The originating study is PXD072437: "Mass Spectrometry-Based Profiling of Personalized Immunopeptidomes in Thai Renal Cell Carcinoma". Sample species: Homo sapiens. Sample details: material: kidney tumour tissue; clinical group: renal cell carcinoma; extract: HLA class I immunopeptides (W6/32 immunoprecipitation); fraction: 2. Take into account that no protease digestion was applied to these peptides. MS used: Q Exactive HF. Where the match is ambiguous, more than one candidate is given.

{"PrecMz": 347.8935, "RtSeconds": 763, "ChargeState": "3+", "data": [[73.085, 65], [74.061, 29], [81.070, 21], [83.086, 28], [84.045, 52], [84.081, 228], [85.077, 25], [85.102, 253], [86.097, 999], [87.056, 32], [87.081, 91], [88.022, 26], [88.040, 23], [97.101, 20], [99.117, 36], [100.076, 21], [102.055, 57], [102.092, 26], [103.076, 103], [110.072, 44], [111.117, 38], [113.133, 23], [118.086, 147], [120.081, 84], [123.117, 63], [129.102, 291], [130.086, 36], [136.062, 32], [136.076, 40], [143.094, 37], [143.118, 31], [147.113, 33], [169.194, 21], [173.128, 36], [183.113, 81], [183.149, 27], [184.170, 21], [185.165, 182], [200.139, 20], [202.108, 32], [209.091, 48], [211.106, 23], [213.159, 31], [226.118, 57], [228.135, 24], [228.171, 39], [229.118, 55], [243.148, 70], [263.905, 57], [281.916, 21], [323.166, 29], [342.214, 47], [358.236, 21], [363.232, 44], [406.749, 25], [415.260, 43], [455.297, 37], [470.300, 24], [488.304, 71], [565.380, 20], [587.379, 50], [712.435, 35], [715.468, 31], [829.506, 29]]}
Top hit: VINKVKLEV
Confidence: confident, 98%
Runners-up: none close
PTMs: none
Chemical formula: C48H88N12O13
Monoisotopic mass: 1040.6594 Da
Precursor error: -0.7 ppm
Explained intensity: 52%
Cleavages seen: 5 of 8
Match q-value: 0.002
Source protein: Microtubule-actin cross-linking factor 1, isoforms 1/2/3/4/5 (MACF1, Q9UPN3)
Species: Homo sapiens
Residues whose order the peaks leave open: V1-I2, K6-E8
Assignments:
y_1+ +V 118.086
y_4+ +KLE 488.304
y_5+ +V 587.379
y_6+ +K 715.468
y_6++ 358.236
y_7+ +N 829.506
y_7++ 415.260
b_2+ +VI 213.159
b_4+ +NK 455.297
y_1-H2O+ 100.076
y_2-H2O+ 229.118
y_4-H2O+ 470.300
y_7-NH3++ 406.749
a_2+ 185.165
prec-NH3+++ 342.214
int(IN-CO) 200.139
int(IN) 228.135
int(KV) 228.171
immonium E-H2O 84.045
immonium K-NH3 84.081
immonium L/I 86.097
immonium N 87.056
immonium E 102.055